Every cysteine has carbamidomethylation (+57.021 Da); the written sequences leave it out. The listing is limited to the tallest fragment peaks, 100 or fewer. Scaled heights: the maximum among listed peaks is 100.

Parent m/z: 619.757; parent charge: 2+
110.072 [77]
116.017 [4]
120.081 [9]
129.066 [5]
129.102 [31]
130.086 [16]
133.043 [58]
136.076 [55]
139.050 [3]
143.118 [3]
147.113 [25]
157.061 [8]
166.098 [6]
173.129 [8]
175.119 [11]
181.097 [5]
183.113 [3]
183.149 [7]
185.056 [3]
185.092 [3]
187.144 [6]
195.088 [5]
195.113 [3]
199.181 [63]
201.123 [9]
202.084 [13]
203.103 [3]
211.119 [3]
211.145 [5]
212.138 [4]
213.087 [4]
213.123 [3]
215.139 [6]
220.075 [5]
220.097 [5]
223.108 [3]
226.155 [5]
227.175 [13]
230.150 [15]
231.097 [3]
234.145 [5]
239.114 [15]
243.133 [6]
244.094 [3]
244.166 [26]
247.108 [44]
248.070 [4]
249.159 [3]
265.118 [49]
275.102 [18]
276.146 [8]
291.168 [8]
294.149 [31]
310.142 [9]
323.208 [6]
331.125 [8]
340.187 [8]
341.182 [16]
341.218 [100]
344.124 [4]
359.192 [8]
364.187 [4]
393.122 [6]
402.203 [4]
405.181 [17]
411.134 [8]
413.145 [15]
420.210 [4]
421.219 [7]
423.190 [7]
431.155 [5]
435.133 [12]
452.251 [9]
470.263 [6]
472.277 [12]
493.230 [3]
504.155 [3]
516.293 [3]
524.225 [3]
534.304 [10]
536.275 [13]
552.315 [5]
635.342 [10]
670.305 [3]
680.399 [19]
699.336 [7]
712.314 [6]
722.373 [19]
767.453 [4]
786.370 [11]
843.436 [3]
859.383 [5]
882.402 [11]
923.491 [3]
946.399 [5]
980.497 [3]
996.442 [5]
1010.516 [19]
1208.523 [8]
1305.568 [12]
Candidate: EYCSYLEM[+15.9949]K, secure
Formula: C53H79N11O19S2
Calculated monoisotopic mass: 1237.4995 Da
Residues whose order the peaks leave open: E1-Y2
Ion assignments:
129.10 y1-H2O
130.09 y1-NH3
133.04 C(cam) immonium
136.08 Y immonium
147.11 y1
230.15 y2-CH4SO
265.12 a2
275.10 b2-H2O
294.15 y2
359.19 y3-CH4SO
364.19 internal-SYL
393.12 internal-YCS-H2O
405.18 y3-H2O
411.13 internal-YCS
423.19 y3
435.13 b3-H2O
472.28 y4-CH4SO
493.23 internal-SYLE
536.28 y4
635.34 y5-CH4SO
699.34 y5
722.37 y6-CH4SO
786.37 y6
882.40 y7-CH4SO
946.40 y7

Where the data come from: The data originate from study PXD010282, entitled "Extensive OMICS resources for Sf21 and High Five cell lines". Organisms in this study: Spodoptera frugiperda and Trichoplusia ni. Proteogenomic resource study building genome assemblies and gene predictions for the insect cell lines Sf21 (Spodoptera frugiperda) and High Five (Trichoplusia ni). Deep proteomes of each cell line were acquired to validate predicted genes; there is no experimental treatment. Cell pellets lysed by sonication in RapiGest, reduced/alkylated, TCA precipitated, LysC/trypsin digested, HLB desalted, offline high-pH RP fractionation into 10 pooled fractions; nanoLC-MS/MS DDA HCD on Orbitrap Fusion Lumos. Conditions of this sample: strain: Sf21; material: cells; extract: tryptic peptides, high pH reversed-phase prefractionated; method: MaxQuant Andromeda peak list, HCD FTMS. The proteins underwent trypsin digestion. Processing: isotope clusters collapsed and converted to charge 1; other peaks left as measured.